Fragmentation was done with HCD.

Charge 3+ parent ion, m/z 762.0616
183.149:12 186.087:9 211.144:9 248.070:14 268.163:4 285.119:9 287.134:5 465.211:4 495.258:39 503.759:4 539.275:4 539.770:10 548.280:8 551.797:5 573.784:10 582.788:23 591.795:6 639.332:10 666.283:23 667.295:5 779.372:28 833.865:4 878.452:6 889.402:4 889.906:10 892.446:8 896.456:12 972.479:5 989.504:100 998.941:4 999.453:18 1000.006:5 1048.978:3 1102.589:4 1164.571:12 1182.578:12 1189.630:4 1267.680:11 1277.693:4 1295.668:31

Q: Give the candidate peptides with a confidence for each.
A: ANTPDRLQQASLPLLSNTNCK (confident, 99%)

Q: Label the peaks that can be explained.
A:
* 989.504 = y9
* 495.258 = y9++
* 1295.668 = b12
* 779.372 = y7
* 582.788 = b11-H2O++
* 666.283 = y6
* 1164.571 = b11-H2O
* 1182.578 = b11
* 896.456 = b8
* 183.149 = LP-CO internal
* 1267.680 = a12
* 539.770 = b10-NH3++
* 639.332 = b12-H2O++
* 211.144 = LP internal
* 186.087 = b2
* 548.280 = b10++
* 892.446 = y8
* 591.795 = b11++
* 878.452 = b8-H2O
* 287.134 = b3
* 972.479 = y9-NH3
* 551.797 = y10++
* 539.275 = b10-H2O++
* 1189.630 = y11
* 503.759 = b9-H2O++
* 1102.589 = y10
* 465.211 = y4

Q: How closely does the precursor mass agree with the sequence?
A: Calculated m/z 762.0620 implies an error of -0.5 ppm.